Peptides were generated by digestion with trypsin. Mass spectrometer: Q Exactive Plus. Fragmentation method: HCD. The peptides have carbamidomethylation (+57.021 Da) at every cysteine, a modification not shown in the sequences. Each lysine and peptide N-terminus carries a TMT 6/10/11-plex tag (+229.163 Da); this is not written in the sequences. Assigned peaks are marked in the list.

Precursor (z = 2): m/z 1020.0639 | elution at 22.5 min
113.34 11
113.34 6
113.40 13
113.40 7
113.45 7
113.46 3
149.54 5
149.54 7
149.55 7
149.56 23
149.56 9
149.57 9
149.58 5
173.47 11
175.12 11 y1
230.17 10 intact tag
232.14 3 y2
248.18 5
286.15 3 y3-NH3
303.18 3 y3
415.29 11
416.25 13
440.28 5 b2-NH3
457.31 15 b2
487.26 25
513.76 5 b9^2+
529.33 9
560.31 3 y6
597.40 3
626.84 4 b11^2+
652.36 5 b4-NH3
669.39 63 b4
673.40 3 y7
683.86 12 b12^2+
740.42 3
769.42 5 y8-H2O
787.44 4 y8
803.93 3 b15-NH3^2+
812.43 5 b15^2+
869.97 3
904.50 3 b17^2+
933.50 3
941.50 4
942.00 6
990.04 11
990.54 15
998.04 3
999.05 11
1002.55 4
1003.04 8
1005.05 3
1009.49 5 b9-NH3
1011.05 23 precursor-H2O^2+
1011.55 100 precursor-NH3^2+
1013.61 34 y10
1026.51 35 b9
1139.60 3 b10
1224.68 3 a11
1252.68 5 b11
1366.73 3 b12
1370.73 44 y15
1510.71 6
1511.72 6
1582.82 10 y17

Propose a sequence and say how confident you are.
1. ARPDGGAGDIINIGSIAGR (0.99)